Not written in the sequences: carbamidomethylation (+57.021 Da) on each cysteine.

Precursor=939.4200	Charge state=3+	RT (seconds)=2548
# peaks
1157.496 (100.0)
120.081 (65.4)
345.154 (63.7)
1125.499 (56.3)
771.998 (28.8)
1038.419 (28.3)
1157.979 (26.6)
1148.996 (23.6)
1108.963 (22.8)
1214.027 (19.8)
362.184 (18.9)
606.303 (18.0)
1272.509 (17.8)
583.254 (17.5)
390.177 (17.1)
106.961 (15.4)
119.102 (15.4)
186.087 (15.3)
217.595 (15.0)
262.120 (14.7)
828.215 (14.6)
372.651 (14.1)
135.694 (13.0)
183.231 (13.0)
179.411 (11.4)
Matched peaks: 583.254: y4, 1038.419: y9, 1108.963: y21++, 1157.496: y22++, 1214.027: y23++, 186.087: b2, 390.177: b4, 1125.499: y22-CH4SO++, 362.184: a4, 262.120: internal-GGF, 120.081: Imm-F
Proposed sequence: QGGFLPGGGSLHSTM[Oxidation]TPHGPDADCFEK
Est. probability: 90%
Modified residues: oxidation on M15
Error: +1.8 ppm
Matched intensity: 56%
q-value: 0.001
Taxon: Homo sapiens
Neutral mass: 2815.238 Da

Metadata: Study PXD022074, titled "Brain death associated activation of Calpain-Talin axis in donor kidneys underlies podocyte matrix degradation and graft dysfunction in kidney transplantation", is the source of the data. The sample was taken from Homo sapiens. Experimental condition: run type: fraction series; material: kidney cortex biopsy, pooled; fraction: gel slice 14. Peptides were produced with trypsin as the protease. Mass spectrometer: Q Exactive HF.